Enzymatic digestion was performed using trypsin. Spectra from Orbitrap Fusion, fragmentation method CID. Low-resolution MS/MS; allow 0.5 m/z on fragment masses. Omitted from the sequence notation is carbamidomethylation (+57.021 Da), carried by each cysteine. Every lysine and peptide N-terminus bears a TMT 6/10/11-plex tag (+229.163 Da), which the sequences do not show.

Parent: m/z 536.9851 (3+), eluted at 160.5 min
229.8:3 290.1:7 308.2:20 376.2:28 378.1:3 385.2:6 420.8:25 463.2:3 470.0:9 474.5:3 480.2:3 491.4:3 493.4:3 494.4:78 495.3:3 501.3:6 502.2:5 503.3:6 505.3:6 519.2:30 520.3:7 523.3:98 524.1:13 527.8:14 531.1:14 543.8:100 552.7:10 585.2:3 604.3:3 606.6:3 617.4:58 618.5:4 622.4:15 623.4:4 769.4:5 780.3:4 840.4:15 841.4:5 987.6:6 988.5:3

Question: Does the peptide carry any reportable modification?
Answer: No, none to report.

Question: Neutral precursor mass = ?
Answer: 1607.933 Da, obtained as 3 × (m/z − 1.00728).

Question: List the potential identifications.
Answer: EPELAAFVFK
Match confidence: 0.99

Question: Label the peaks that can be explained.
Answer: {"376.2": "y1", "420.8": "b6^2 or y5^2", "494.4": "b7^2", "505.3": "y2-H2O", "523.3": "y2", "524.1": "y2 13C", "531.1": "p-H2O^3", "543.8": "b8^2", "585.2": "b3", "604.3": "y3-H2O", "617.4": "b9^2", "622.4": "y3", "623.4": "y3 13C", "840.4": "b6 or y5", "987.6": "b7", "988.5": "b7 13C"}